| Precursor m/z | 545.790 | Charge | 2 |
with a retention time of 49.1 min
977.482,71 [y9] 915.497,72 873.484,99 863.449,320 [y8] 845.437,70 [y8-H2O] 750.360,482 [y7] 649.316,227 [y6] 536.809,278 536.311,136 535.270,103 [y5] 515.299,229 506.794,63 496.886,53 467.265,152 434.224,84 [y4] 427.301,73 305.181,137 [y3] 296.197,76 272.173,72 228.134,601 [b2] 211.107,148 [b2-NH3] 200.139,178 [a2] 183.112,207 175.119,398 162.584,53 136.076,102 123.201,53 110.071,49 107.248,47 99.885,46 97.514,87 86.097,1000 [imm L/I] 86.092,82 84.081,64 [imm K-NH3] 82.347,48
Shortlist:
  LNLTNTEGTK (prob. 99%)
Modified residues: none
Theoretical neutral mass: 1089.5666 Da
Share of listed intensity explained: 58%
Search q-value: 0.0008
Measured neutral mass: 1089.565 Da

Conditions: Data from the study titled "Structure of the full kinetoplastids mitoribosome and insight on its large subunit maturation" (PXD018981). The study covers Leishmania tarentolae and Trypanosoma cruzi cruzi. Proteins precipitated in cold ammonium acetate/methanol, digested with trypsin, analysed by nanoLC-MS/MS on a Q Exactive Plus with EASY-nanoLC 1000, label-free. The peptides come from proteins digested with trypsin.